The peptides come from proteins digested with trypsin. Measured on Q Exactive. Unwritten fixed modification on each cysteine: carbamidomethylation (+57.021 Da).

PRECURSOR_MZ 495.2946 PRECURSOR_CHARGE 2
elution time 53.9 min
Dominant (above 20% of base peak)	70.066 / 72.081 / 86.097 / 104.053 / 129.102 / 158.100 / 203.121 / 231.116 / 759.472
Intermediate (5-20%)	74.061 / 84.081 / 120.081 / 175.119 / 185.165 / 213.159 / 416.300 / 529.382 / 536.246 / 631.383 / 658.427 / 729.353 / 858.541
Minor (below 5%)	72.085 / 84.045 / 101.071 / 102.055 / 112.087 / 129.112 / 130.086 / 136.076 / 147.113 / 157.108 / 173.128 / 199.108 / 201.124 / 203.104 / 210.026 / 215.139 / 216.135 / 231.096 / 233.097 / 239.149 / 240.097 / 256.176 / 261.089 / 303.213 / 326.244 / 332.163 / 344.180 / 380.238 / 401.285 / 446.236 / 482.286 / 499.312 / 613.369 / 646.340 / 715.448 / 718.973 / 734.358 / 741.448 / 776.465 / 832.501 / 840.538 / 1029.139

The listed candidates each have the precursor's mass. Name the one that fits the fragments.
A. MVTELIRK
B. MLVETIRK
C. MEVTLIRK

A, i.e. MVTELIRK. b and y ions matched in the spectrum: 10 for A, 4 for B and 6 for C.

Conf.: firm, 99%
Ion assignments: 147.11 y1 +K | 303.21 y2 +R | 416.30 y3 +I | 529.38 y4 +L | 658.43 y5 +E | 759.47 y6 +T | 380.24 y6 2+ | 858.54 y7 +V | 231.12 b2 +MV | 332.16 b3 +T | 129.10 y1-H2O | 130.09 y1-NH3 | 840.54 y7-H2O | 203.12 a2 | 173.13 internal-VT-CO | 201.12 internal-VT | 203.10 internal-TE-CO | 231.10 internal-TE | 344.18 internal-TEL | 72.08 imm V | 74.06 imm T | 84.05 imm E-H2O | 84.08 imm K-NH3 | 86.10 imm L/I | 102.06 imm E | 104.05 imm M | 112.09 imm R-NH3 | 129.11 imm R